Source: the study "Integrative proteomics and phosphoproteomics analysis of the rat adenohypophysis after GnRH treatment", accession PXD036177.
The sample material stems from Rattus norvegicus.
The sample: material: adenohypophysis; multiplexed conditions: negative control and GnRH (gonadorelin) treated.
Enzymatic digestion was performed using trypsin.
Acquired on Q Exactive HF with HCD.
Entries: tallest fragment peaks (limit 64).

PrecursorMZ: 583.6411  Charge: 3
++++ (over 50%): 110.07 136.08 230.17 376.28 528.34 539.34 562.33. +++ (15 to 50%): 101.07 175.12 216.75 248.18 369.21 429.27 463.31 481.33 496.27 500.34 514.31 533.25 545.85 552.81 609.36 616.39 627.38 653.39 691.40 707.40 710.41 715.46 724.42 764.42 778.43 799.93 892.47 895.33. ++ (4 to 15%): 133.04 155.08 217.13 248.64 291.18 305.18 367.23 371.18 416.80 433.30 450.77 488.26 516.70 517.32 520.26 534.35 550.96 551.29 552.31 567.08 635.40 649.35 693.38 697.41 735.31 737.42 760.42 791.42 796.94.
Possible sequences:
- [+229.1629]-AAGVYSNM[+15.9949]GNYK[+229.1629] 0.99
Modifications: a TMT 6/10/11-plex tag on the N-terminus, oxidation on M8 and a TMT 6/10/11-plex tag on K12 | Elemental formula: C71[13C]8H123N17[15N]2O23S | Monoisotopic mass: 1747.8969 Da | Precursor mass error: +2.6 ppm | Explained intensity: 37% | Backbone bonds with an ion: 9 of 11 | Precursor neutral mass: 1747.901 Da | Specificity: one end was not made by the enzyme | Residues whose order the peaks leave open: A1-G3
Annotated peaks:
| m/z | ion |
|---|---|
| 376.28 | y1 |
| 539.34 | y2 |
| 653.39 | y3 |
| 710.41 | y4 |
| 429.27 | b3 |
| 528.34 | b4 |
| 691.40 | b5 |
| 778.43 | b6 |
| 892.47 | b7 |
| 693.38 | y4-NH3 |
| 760.42 | b6-H2O |
| 500.34 | a4 |
| 136.08 | imm(Y) |
| 230.17 | whole tag |